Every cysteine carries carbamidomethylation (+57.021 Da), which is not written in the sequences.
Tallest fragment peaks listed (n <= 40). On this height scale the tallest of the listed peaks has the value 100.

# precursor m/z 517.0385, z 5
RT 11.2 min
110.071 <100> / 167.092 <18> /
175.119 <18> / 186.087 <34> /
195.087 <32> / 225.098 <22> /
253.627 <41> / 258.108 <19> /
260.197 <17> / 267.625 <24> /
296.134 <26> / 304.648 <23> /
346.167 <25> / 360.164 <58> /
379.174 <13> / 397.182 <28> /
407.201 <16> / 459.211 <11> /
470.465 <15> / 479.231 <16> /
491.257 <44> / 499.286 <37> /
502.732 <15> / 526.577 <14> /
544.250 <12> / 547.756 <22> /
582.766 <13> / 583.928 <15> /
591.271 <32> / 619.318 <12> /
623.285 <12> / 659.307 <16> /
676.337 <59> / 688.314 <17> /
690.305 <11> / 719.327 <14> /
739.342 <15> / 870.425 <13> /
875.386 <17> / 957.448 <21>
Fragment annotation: 175.119 [y1], 491.257 [y4], 619.318 [y5], 676.337 [y6], 407.201 [y7^2], 870.425 [y8], 957.448 [y9], 479.231 [y9^2], 547.756 [y10^2], 688.314 [y13^2], 459.211 [y13^3], 526.577 [y15^3], 875.386 [y17^2], 583.928 [y17^3], 195.087 [b2], 296.134 [b3], 397.182 [b4], 267.625 [b5^2], 591.271 [b6], 719.327 [b7], 360.164 [b7^2], 502.732 [b10^2], 659.307 [y6-NH3], 582.766 [y11-NH3^2], 379.174 [b4-H2O], 544.250 [b11-H2O^2], 623.285 [b13-H2O^2], 167.092 [a2], 186.087 [GQ internal], 225.098 [HS internal], 110.071 [H immonium]
Peptide: HGTTHGQIGDTTGHSHSGHGQSTQR
Estimated probability: 99%
Next best: none
PTMs: none; Elemental formula: C102H157N41O39; Mass error: -0.0 ppm; Share of listed intensity explained: 79%; Backbone bonds with an ion: 17 of 24; Organism: Homo sapiens; Observed mass: 2580.156 Da; Order not fixed by the main ion series: H1-G2, G9-D10, G13-S15, S22-Q24

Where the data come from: Sample origin: Homo sapiens. Experimental condition: clinical group: histologically normal; time: adult; material: urinary bladder; extract: SDS-PAGE gel protein fractionation; method: gel fractionation, LTQ Orbitrap Elite; fraction: 01. The protease used was trypsin. Which fragmentation method? HCD.